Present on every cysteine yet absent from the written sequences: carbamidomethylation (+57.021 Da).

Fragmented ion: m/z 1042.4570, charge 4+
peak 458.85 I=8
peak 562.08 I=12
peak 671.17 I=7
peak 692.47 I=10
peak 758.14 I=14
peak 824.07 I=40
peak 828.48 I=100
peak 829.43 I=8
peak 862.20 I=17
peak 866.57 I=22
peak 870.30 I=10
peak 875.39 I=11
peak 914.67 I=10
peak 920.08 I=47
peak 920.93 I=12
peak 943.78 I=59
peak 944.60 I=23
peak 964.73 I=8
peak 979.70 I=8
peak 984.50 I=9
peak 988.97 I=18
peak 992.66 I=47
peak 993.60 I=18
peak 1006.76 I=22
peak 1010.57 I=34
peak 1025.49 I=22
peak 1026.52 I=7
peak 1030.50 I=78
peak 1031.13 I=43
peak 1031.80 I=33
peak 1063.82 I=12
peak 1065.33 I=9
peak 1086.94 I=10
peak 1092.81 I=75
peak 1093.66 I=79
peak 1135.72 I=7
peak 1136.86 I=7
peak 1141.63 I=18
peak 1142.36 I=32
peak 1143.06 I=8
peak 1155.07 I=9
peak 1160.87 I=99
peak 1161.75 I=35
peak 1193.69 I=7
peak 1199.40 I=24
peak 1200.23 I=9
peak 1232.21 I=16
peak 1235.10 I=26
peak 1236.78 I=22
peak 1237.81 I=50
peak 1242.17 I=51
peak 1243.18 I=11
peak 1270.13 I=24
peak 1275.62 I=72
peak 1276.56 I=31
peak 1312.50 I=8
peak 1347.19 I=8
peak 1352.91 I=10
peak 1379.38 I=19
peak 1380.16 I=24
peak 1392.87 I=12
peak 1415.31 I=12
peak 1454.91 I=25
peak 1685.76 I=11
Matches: {"GASQDNDGFSVNFACDPDNE[Methyl]NCAFHFNPRPNEGVVVR": "30%", "GASQDNDGFSVNFACDPD[Methyl]NENCAFHFNPRPNEGVVVR": "30%", "GASQDNDGFSVNFACD[Methyl]PDNENCAFHFNPRPNEGVVVR": "15%"}
The peaks do not settle the modification site.
Precursor neutral mass: 4165.799 Da
Fragment matches for the first candidate:
562.08,y10^2+
671.17,b7-NH3
692.47,y12^2+
828.48,y21^3+
866.57,y22^3+
870.30,y15^2+
875.39,b9-NH3
920.08,y23^3+
943.78,y24^3+
992.66,y25^3+
1025.49,y9
1026.52,y9 iso1
1030.50,y26^3+
1063.82,y27^3+
1092.81,y28^3+
1141.63,y29^3+
1160.87,y30^3+
1236.78,y11
1275.62,y33^3+
1347.19,y35^3+
1379.38,y23^2+
1392.87,b25^2+
1685.76,b16

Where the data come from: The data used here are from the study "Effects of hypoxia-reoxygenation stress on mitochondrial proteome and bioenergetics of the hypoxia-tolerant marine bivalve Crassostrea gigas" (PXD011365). Species sampled: Magallana gigas. Experimental condition: material: gill mitochondria; extract: phosphoprotein-enriched mitochondrial proteins. The enzyme used for digestion was trypsin. How were the ions fragmented? By CID. Fragment masses are of low resolution, good to about 0.5 m/z.